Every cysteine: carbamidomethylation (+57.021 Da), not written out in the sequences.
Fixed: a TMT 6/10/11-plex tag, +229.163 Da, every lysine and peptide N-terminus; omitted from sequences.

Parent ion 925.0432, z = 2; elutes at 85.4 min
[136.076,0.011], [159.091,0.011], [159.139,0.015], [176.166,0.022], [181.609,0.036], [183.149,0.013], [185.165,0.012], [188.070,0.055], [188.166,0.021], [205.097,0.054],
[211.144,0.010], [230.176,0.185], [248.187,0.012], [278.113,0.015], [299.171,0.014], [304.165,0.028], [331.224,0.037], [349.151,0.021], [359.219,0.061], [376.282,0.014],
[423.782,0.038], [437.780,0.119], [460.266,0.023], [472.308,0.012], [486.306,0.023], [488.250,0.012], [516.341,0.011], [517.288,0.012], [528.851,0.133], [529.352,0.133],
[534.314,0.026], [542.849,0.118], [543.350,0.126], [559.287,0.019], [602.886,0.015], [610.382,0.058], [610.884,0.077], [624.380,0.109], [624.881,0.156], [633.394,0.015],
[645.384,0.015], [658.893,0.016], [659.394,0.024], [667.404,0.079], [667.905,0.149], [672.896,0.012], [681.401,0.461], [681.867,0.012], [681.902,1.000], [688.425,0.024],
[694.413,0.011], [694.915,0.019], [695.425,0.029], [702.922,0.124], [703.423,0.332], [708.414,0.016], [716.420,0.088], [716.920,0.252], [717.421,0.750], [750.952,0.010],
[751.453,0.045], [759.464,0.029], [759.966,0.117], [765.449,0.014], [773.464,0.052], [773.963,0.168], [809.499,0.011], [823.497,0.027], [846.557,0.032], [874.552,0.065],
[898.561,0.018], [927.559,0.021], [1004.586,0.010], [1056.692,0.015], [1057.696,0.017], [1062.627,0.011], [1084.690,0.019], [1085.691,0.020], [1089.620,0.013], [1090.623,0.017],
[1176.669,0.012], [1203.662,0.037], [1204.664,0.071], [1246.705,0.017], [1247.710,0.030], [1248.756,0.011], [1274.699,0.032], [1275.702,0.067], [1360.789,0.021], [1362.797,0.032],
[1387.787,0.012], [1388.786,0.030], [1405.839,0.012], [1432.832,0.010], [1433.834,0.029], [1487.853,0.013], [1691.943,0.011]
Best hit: ETGKPIYNAIVW, very high, 99%
Chemical formula: C82[13C]8H139N17[15N]2O22
Precursor error: +9.0 ppm
Matched intensity: 27%
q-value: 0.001
Specificity: one end was not made by the enzyme
Interpreted peaks:
b8++ 681.401
b9++ 716.920
b7++ isotope 624.881
b6++ isotope 543.350
b6++ 542.849
b7++ 624.380
b4 874.552
b1 359.219
y1 205.097
b10++ 773.464
a1 331.224
a4 846.557
y10++ 695.425
y2 304.165
b2 460.266
b6 isotope 1085.691
b6 1084.690
a6 isotope 1057.696
b9-NH3++ 708.414
a6 1056.692
b3 517.288
b8-NH3++ 672.896
imm. W 159.091
int(TGK) 516.341
imm. Y 136.076
b9 1432.832

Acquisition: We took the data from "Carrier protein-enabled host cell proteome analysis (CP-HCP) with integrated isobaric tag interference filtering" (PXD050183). The sample under study is from Escherichia coli. The sample: strain: DH5-alpha; material: cell lysate digest; medium: LB broth. The proteins had been digested by trypsin. Acquired on Orbitrap Fusion with HCD.